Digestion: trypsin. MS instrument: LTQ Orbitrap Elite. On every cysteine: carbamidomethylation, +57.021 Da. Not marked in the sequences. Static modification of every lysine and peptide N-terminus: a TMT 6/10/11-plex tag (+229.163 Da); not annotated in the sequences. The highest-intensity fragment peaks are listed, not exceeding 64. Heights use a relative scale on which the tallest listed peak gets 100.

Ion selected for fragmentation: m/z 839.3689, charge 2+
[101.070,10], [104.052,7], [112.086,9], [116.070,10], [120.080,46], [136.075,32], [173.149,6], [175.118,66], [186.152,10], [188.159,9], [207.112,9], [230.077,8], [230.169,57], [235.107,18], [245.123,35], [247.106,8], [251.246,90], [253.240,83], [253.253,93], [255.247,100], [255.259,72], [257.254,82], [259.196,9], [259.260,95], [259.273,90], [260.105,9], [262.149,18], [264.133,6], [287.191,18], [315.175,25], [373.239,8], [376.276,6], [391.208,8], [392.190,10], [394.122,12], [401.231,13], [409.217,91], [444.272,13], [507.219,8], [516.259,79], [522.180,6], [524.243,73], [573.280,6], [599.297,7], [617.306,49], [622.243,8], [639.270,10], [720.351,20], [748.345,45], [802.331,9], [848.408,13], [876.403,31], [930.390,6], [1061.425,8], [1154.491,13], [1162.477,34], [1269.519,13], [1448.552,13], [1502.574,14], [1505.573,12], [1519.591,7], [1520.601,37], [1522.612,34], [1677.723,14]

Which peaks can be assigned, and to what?
175.118 y1 +R
262.149 y2 +S
409.217 y3 +F
524.243 y4 +D
639.270 y5 +D
802.331 y6 +Y
930.390 y7 +Q
1061.425 y8 +M
1162.477 y9 +T
287.191 b1 +G
401.231 b2 +N
516.259 b3 +D
617.306 b4 +T
748.345 b5 +M
876.403 b6 +Q
1154.491 b8 +YD
1269.519 b9 +D
245.123 y2-17
391.208 y3-18
392.190 y3-17
507.219 y4-17
622.243 y5-17
599.297 b4-18
259.196 a1
373.239 a2
720.351 a5
848.408 a6
1677.723 parent
207.112 int FS-28
230.077 int ND
235.107 int FS
260.105 int MQ
394.122 int YDD
522.180 int QYDD
101.070 Imm-Q
104.052 Imm-M
112.086 Imm-R-17
120.080 Imm-F
136.075 Imm-Y
230.169 intact tag

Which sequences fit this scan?
GNDTMQYDDFSR (very strong, 99%)